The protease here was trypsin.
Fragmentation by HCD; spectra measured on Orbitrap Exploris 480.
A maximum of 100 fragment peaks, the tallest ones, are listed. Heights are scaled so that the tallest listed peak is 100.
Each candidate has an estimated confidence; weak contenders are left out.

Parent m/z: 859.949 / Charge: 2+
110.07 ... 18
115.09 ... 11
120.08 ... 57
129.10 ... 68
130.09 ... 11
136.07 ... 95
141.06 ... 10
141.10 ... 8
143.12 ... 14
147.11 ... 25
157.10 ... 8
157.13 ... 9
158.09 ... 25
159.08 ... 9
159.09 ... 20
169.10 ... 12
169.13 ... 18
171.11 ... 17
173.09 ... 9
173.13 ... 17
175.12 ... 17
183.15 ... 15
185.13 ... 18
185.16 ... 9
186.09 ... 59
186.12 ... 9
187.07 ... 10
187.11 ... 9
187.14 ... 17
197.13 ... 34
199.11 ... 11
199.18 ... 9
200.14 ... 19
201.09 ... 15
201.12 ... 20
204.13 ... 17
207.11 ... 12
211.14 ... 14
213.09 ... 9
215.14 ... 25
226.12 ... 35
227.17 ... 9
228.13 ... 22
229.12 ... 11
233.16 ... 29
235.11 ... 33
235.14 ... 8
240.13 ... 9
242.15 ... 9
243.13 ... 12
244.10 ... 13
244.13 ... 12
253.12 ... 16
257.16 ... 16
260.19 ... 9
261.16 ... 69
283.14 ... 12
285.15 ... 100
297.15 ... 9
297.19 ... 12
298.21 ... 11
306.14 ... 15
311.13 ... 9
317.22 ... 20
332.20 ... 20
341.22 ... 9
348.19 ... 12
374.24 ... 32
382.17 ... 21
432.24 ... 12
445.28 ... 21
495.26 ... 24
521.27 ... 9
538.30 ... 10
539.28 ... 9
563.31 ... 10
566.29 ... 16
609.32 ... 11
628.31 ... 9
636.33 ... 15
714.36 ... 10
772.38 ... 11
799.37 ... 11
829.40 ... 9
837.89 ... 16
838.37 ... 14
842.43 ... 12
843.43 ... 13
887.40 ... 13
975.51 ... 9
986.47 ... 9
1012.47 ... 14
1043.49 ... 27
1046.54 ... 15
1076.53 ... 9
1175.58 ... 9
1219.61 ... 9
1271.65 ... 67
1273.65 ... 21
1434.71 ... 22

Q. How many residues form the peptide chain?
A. Its length is 15 residues.

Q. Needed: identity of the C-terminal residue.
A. The residue is lysine (K).

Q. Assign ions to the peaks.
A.
y(1) +K	147.11
y(2) +L	260.19
y(8)	975.51
y(9) +A	1046.54
y(11) +PQ	1271.65
y(11)^2	636.33
y(12) +Y	1434.71
b(2) +NA	186.09
b(3) +V	285.15
b(9)	986.47
y(1)-H2O	129.10
y(1)-NH3	130.09
a(2)	158.09
a(3)	257.16
int PQA	297.15
imm Y	136.07

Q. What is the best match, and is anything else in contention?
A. NAVYPQAELMENVLK
Confidence: very likely, 90%

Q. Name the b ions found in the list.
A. b2, b3 and b9.

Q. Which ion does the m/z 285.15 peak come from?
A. m/z 285.15 is due to b(3), that is, the first 3 residues (NAV), charge 1+.